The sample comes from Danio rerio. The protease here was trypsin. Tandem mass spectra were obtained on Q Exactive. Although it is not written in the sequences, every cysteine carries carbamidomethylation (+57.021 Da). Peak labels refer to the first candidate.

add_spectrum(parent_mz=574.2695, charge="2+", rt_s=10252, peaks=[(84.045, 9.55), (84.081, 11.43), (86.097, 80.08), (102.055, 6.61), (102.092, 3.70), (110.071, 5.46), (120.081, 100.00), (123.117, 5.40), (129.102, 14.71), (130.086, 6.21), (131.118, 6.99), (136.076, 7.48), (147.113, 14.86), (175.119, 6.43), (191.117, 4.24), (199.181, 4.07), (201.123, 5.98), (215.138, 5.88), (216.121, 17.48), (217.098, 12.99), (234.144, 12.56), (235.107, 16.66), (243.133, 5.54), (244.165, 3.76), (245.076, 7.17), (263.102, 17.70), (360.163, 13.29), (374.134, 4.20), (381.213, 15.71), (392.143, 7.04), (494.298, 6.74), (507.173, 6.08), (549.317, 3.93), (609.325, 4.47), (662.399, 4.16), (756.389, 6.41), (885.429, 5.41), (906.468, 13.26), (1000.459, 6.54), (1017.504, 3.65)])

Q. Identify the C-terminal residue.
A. Residue: lysine (K).

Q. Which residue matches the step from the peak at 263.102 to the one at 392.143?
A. Spacing 129.041 -> glutamate (E), residue mass 129.043.

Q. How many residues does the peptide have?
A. Peptide length = 9 residues.

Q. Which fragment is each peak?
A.
147.113,y1
234.144,y2
381.213,y3
494.298,y4
609.325,y5
756.389,y6
885.429,y7
1000.459,y8
263.102,b2
392.143,b3
129.102,y1-H2O
130.086,y1-NH3
374.134,b3-H2O
235.107,a2
245.076,int DE
507.173,int DEFD
84.045,immonium E-H2O
84.081,immonium K-NH3
86.097,immonium L/I
102.055,immonium E
120.081,immonium F

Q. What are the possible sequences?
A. FDEFDIFSK (0.99)